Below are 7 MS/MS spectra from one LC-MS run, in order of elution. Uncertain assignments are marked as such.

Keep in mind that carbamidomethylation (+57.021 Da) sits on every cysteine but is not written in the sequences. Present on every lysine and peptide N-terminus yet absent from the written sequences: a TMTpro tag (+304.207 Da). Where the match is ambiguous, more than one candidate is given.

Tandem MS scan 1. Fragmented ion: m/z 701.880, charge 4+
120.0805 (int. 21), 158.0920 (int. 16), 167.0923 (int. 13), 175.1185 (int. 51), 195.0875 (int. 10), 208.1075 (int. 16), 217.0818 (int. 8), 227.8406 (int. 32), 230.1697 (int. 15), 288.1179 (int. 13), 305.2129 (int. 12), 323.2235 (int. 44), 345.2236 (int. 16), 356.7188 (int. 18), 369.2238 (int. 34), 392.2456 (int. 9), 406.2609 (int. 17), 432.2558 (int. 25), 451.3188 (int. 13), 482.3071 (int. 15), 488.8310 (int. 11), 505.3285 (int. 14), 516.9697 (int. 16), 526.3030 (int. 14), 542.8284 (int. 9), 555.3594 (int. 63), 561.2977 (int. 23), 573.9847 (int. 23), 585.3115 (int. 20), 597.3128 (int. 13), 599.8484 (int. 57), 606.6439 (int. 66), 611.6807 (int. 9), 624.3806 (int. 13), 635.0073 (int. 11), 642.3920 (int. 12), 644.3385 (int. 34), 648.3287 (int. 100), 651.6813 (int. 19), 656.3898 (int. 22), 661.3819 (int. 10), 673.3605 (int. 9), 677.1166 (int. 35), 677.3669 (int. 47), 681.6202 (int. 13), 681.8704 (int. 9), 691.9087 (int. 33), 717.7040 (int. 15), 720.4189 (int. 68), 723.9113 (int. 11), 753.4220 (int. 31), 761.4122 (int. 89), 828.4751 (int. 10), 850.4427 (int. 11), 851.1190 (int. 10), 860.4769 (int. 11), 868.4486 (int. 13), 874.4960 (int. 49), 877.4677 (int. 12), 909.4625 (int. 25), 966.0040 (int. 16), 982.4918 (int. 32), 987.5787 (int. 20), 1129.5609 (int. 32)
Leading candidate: RKT[Phospho]M[Oxidation]QGEGPQLLLSEAVSR
Match confidence: probable, 90%
Source protein: Large proline-rich protein BAG6 (BAG6, P46379)
What each peak is: 158.0920 is y1-NH3; 175.1185 is y1; 288.1179 is SEA internal; 305.2129 is tag ion; 432.2558 is y4; 488.8310 is b3-H3PO4 2+; 561.2977 is y5; 606.6439 is b10 3+; 644.3385 is b11 3+; 648.3287 is y6; 761.4122 is y7; 860.4769 is b10-H3PO4 2+; 874.4960 is y8; 877.4677 is b18 3+; 909.4625 is b10 2+; 966.0040 is b11 2+; 987.5787 is y9

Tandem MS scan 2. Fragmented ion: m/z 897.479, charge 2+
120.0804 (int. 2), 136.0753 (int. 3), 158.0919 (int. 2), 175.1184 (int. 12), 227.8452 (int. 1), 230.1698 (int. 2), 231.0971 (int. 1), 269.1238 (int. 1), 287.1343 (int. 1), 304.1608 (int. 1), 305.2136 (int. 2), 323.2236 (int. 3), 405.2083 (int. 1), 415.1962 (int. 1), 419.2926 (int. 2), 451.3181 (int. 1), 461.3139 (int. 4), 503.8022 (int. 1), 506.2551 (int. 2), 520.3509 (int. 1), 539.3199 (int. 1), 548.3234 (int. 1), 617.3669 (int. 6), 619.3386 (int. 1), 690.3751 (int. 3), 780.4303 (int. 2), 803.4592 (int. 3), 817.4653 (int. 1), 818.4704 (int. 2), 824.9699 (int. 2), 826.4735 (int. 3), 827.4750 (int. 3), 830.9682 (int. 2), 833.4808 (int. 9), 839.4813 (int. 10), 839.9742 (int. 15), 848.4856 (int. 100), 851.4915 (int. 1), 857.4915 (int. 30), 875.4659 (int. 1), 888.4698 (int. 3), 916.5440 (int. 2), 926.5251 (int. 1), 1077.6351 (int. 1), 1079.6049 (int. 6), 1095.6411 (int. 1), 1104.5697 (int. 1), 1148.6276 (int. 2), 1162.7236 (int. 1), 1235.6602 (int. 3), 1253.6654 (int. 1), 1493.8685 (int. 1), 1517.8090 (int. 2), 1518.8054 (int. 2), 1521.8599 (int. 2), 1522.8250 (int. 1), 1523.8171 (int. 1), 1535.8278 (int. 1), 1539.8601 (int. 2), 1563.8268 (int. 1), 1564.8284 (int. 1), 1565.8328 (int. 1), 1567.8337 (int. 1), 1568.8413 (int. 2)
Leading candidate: RSS[Phospho]YLLAITTER
Match confidence: probable, 85%
Close rivals: RS[Phospho]SYLLAITTER - outside chance, 10%
Source protein: Rho GTPase-activating protein 23 (ARHGAP23, Q9P227)
What each peak is (best match): 136.0753 is imm(Y); 158.0919 is y1-NH3; 175.1184 is y1; 231.0971 is TE internal; 287.1343 is y2-NH3; 304.1608 is y2; 305.2136 is tag ion; 405.2083 is y3; 461.3139 is b1; 503.8022 is b6-H3PO4 2+; 506.2551 is y4; 520.3509 is a2; 539.3199 is b7-H3PO4 2+; 617.3669 is b3-H3PO4; 619.3386 is y5; 690.3751 is y6; 780.4303 is b4-H3PO4; 803.4592 is y7; 848.4856 is precursor-H3PO4 2+; 888.4698 is precursor-H2O 2+; 916.5440 is y8; 1077.6351 is b7-H3PO4; 1079.6049 is y9; 1104.5697 is b6; 1148.6276 is y10-H3PO4; 1235.6602 is y11-H3PO4; 1521.8599 is b11-H3PO4

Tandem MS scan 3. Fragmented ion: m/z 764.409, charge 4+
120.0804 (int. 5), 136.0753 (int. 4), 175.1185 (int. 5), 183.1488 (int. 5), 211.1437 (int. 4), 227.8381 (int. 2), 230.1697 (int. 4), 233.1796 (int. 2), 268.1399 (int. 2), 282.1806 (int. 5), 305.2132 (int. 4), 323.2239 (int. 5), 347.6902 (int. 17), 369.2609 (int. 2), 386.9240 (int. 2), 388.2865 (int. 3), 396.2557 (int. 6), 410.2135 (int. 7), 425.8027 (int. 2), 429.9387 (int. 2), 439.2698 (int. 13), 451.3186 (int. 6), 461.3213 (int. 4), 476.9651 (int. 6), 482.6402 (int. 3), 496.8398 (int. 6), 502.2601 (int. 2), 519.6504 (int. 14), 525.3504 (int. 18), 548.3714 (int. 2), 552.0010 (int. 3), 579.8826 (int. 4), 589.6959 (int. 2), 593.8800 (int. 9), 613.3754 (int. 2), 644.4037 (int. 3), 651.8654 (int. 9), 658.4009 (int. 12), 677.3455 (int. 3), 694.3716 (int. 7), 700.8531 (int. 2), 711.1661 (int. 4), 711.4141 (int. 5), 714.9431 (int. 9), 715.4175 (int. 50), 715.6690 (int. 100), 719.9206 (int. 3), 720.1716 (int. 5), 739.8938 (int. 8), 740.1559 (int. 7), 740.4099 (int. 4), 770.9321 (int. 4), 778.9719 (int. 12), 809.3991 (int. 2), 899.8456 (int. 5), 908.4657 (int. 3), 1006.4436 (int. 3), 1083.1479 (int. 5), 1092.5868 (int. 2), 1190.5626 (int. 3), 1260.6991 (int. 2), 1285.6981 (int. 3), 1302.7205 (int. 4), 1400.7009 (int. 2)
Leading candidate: KLAAGHELQPLAIVDQRPS[Phospho]S[Phospho]R
Match confidence: secure, 99%
Source protein: Gap junction alpha-1 protein (GJA1, P17302)
What each peak is: 175.1185 is y1; 282.1806 is PLA internal; 305.2132 is tag ion; 369.2609 is b1 2+; 396.2557 is b6 3+; 425.8027 is b2 2+; 439.2698 is b7 3+; 461.3213 is b3 2+; 476.9651 is b8 3+; 496.8398 is b4 2+; 519.6504 is b9 3+; 525.3504 is b5 2+; 552.0010 is b10 3+; 589.6959 is b11 3+; 593.8800 is b6 2+; 613.3754 is b12 3+; 658.4009 is b7 2+; 700.8531 is y12-H3PO4 2+; 714.9431 is b8 2+; 778.9719 is b9 2+; 1006.4436 is y8-H3PO4; 1083.1479 is b15 2+; 1190.5626 is y10-H3PO4; 1400.7009 is y12-H3PO4

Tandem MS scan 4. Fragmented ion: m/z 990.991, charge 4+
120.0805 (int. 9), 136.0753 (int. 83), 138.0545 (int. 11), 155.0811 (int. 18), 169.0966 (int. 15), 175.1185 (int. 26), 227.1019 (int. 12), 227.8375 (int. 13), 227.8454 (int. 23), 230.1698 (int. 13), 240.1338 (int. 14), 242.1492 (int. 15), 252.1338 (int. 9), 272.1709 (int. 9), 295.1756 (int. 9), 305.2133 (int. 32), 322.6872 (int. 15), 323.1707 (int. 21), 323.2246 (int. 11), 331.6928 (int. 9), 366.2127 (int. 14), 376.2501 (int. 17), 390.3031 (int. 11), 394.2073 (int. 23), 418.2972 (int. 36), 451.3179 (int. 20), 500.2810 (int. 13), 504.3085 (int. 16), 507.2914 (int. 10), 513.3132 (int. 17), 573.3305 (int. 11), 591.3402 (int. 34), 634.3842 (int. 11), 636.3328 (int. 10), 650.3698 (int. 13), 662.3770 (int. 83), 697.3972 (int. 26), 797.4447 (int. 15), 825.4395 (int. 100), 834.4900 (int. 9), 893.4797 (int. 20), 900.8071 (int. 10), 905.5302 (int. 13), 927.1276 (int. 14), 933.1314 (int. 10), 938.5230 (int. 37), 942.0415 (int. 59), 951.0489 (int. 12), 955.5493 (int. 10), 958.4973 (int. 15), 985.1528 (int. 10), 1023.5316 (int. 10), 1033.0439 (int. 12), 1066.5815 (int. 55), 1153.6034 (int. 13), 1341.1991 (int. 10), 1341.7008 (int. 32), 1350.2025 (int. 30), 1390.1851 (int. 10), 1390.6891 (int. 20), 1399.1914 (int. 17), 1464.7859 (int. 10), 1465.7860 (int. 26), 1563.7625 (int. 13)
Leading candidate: AQSAYLQPGPAALEGS[Phospho]GLAS[Phospho]ASSLSSLREPSLQPR
Match confidence: outside chance, 10%
Close rivals: AQSAYLQPGPAALEGSGLAS[Phospho]AS[Phospho]SLSSLREPSLQPR - outside chance, 5%; AQSAYLQPGPAALEGS[Phospho]GLASAS[Phospho]SLSSLREPSLQPR - outside chance, 5%; AQSAYLQPGPAALEGSGLASAS[Phospho]S[Phospho]LSSLREPSLQPR - outside chance, 5%
What each peak is (best match): 136.0753 is imm(Y); 155.0811 is PG internal; 169.0966 is PA internal; 175.1185 is y1; 227.1019 is EP internal; 240.1338 is PAA internal; 242.1492 is LQ internal; 252.1338 is PGP internal; 272.1709 is y2; 305.2133 is tag ion; 323.1707 is PGPA internal; 376.2501 is b1; 394.2073 is PGPAA internal; 504.3085 is b2; 507.2914 is PGPAAL internal; 513.3132 is y4; 573.3305 is b3-H2O; 591.3402 is b3; 634.3842 is a4; 662.3770 is b4; 697.3972 is y6; 797.4447 is a5; 825.4395 is b5; 938.5230 is b6; 1066.5815 is b7; 1399.1914 is y28-H3PO4 2+

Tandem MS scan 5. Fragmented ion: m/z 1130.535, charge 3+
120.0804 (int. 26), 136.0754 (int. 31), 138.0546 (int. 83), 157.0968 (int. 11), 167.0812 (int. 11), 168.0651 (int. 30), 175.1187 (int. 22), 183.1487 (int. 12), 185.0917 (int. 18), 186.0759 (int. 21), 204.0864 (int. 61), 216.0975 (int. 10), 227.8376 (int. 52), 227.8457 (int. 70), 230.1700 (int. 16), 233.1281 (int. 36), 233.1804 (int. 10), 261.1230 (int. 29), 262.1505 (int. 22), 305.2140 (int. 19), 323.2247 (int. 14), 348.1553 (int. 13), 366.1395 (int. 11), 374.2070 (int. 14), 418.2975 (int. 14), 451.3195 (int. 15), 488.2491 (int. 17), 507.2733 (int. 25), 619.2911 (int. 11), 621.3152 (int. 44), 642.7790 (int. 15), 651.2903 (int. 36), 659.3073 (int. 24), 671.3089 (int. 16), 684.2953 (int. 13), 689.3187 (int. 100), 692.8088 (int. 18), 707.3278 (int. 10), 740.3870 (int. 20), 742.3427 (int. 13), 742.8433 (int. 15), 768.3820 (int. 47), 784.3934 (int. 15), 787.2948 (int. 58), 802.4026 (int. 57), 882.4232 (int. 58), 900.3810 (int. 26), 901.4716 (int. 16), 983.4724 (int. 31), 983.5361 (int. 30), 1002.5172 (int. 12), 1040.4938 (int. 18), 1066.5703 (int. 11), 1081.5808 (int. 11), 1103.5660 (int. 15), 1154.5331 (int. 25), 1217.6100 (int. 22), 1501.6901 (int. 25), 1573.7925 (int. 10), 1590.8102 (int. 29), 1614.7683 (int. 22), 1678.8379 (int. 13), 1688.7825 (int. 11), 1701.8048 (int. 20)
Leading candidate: SDNFNTGNM[Oxidation]TVLSPYLNTTVLPSSSS[Phospho]SR
Match confidence: outside chance, 30%
Close rivals: SDNFNTGNM[Oxidation]TVLSPYLNTTVLPSS[Phospho]SSSR - outside chance, 25%; SDNFNTGNM[Oxidation]TVLSPYLNTTVLPSSS[Phospho]SSR - outside chance, 20%; SDNFNTGNM[Oxidation]TVLSPYLNTTVLPS[Phospho]SSSSR - outside chance, 15%
Source protein: Adenomatous polyposis coli protein (APC, P25054)
What each peak is (best match): 120.0804 is imm(F); 136.0754 is imm(Y); 157.0968 is SP-CO internal; 167.0812 is SP-H2O internal; 175.1187 is y1; 185.0917 is SP internal; 216.0975 is NT internal; 233.1281 is PY-CO internal; 261.1230 is PY internal; 262.1505 is y2; 305.2140 is tag ion; 348.1553 is M[Oxidation]TV internal; 374.2070 is PYL internal; 488.2491 is PYLN internal; 507.2733 is b2; 621.3152 is b3; 689.3187 is y7-H3PO4; 740.3870 is a4; 768.3820 is b4; 787.2948 is y7; 802.4026 is y8-H3PO4; 882.4232 is b5; 900.3810 is y8; 901.4716 is y9-H3PO4; 983.4724 is b6; 1002.5172 is y10-H3PO4; 1040.4938 is b7; 1103.5660 is y11-H3PO4; 1154.5331 is b8; 1217.6100 is y12-H3PO4; 1501.6901 is b11; 1590.8102 is y15-H3PO4; 1614.7683 is b12; 1688.7825 is y15; 1701.8048 is b13

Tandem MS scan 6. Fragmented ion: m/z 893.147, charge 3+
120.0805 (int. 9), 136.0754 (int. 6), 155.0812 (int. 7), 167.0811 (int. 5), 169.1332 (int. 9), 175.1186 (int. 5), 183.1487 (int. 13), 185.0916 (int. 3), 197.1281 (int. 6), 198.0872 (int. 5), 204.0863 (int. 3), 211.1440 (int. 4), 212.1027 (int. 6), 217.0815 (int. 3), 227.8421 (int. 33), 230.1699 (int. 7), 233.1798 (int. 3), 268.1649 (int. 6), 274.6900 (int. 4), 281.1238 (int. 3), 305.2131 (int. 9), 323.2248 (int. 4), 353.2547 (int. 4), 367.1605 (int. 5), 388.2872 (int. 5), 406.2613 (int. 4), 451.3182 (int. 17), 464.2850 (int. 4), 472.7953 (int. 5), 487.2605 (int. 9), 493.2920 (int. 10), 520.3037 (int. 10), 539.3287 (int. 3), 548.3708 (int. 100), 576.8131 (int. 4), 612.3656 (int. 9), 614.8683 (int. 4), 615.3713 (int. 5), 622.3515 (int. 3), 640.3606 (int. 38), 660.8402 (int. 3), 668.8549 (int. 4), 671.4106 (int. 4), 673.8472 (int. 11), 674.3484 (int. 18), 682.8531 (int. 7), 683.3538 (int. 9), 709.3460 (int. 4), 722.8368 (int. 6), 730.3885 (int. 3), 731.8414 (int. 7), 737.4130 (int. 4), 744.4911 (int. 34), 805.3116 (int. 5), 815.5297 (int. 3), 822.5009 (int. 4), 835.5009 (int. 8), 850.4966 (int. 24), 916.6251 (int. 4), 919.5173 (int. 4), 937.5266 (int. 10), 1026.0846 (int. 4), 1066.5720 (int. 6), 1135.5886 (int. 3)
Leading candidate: TSFPLSES[Phospho]QTLLSSAPVPK
Match confidence: favoured, 75%
Close rivals: TSFPLSESQT[Phospho]LLSSAPVPK - outside chance, 15%
What each peak is (best match): 120.0805 is imm(F); 169.1332 is PV-CO internal; 183.1487 is PL-CO internal; 197.1281 is PV internal; 211.1440 is PL internal; 217.0815 is SE internal; 268.1649 is APV internal; 274.6900 is y2 2+; 305.2131 is tag ion; 406.2613 is b1; 451.3182 is y1; 493.2920 is b2; 548.3708 is y2; 612.3656 is a3; 622.3515 is b3-H2O; 640.3606 is b3; 737.4130 is b4; 744.4911 is y4; 815.5297 is y5; 822.5009 is a5; 850.4966 is b5; 919.5173 is b6-H2O; 937.5266 is b6; 1066.5720 is b7; 1135.5886 is b8-H3PO4

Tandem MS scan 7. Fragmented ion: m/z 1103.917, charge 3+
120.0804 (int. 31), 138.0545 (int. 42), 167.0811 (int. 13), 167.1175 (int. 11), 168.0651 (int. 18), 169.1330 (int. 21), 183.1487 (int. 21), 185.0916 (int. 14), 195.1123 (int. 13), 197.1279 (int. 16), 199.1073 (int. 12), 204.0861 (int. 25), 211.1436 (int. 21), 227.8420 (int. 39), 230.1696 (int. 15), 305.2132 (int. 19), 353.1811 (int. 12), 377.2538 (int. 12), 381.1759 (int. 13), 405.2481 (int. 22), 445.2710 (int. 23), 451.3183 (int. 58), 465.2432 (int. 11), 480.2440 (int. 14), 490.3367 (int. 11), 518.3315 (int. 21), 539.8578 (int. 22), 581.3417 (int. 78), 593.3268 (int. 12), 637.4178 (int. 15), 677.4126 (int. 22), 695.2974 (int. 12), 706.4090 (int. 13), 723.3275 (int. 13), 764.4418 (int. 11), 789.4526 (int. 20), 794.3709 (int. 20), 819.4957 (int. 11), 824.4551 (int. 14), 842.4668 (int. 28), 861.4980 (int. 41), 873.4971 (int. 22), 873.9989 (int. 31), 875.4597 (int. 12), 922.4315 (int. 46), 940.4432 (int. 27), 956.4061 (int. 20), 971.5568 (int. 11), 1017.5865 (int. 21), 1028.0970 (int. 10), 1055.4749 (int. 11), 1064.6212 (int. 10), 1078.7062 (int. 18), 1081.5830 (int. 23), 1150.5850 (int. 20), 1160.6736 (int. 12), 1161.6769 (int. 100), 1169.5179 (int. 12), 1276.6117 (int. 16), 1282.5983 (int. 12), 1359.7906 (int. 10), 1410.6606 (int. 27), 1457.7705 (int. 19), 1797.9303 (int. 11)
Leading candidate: DDCFNVNIQPPVGELLLPVAM[Oxidation]SEK
Match confidence: probable, 90%
Source protein: AP-3 complex subunit beta-1 (AP3B1, O00203)
What each peak is: 120.0804 is imm(F); 305.2132 is tag ion; 451.3183 is y1; 695.2974 is b3; 956.4061 is b5; 1017.5865 is y7-CH4SO; 1055.4749 is b6; 1081.5830 is y7; 1169.5179 is b7; 1282.5983 is b8; 1410.6606 is b9

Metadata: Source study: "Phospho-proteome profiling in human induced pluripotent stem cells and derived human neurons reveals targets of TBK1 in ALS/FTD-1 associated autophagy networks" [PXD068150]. The sample was sourced from Homo sapiens. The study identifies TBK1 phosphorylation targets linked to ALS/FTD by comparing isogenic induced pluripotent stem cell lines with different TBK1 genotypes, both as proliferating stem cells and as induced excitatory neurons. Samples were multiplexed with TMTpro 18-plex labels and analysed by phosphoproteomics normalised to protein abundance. Experimental condition: method: TMTpro 18-plex, Orbitrap HCD MS2. Proteins were digested with trypsin. Ions fragmented via HCD.